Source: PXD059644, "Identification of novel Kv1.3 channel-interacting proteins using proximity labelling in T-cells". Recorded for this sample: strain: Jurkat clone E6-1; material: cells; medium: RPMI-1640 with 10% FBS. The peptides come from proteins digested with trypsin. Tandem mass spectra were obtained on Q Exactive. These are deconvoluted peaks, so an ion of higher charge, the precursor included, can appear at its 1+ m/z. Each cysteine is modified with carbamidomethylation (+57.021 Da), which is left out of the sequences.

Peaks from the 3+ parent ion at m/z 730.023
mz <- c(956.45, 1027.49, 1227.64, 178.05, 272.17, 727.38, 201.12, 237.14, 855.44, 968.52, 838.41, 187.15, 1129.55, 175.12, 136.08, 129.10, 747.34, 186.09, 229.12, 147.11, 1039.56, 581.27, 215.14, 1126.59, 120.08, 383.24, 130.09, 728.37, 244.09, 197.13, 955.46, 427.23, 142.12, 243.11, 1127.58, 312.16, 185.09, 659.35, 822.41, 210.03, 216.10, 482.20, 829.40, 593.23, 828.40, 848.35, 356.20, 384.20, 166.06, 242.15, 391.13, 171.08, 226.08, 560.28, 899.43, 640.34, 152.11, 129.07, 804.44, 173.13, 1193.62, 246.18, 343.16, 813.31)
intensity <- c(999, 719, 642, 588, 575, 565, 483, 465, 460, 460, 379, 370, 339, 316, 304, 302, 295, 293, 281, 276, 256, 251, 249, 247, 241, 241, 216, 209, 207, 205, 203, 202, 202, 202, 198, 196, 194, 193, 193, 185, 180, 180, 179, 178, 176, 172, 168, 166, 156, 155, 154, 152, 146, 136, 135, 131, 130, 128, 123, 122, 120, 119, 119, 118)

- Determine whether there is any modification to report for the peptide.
  Yes. Reportable: oxidation on M6.

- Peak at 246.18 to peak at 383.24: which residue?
  The gap comes to 137.06. The residue that fits is histidine (H), residue mass 137.06.

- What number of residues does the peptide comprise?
  Peptide length = 19 residues.

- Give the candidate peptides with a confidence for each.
  LTNENM[Oxidation]EITSALQSEQHVK [0.99]

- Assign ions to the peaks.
  y1 (147.11); y2 (246.18); y3 (383.24); y5 (640.34); y6 (727.38); y7 (855.44); y8 (968.52); y9 (1039.56); y10 (1126.59); y11 (1227.64); b2 (215.14); b7 (848.35); y1-H2O (129.10); y1-NH3 (130.09); y7-NH3 (838.41); b2-H2O (197.13); b3-NH3 (312.16); a2 (187.15); internal-ENM[Oxidation] (391.13); internal-SEQH (482.20)

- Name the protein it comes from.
  Golgin subfamily A member 2 (GOLGA2, Q08379), residues 559 to 577.